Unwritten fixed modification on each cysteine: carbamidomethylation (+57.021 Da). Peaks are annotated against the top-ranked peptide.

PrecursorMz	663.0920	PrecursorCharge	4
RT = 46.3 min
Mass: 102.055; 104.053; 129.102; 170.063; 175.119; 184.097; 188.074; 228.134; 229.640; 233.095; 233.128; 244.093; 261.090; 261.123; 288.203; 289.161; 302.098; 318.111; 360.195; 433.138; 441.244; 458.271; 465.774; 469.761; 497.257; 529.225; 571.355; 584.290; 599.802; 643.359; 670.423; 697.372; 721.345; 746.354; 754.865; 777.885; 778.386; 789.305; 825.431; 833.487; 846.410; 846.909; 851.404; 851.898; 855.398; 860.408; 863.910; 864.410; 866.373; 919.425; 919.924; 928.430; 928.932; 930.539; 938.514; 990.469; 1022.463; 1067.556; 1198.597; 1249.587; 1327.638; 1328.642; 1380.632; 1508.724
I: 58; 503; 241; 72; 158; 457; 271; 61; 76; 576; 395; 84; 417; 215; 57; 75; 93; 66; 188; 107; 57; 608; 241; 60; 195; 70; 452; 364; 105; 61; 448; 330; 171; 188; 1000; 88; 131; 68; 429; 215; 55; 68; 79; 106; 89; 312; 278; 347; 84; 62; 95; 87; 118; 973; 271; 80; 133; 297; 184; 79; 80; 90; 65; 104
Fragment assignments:
- 104.053: imm. M
- 175.119: y1
- 228.134: int. VGA
- 229.640: y4++
- 441.244: y4-NH3
- 458.271: y4
- 465.774: y8++
- 571.355: y5
- 643.359: b6
- 670.423: y6
- 746.354: b14++
- 833.487: y7
- 851.404: b15-H2O++
- 851.898: b15-NH3++
- 860.408: b15++
- 930.539: y8
- 990.469: b17++
Top candidate: KMNLGVGAYRDDNGK[+100.0160]PYVLPSVR [0.40]
Precursor neutral mass: 2648.339 Da

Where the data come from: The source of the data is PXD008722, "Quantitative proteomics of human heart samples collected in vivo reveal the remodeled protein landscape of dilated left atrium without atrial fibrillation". Origin (species): Homo sapiens. Proteins were digested with trypsin. MS instrument: Q Exactive | fragmentation: HCD.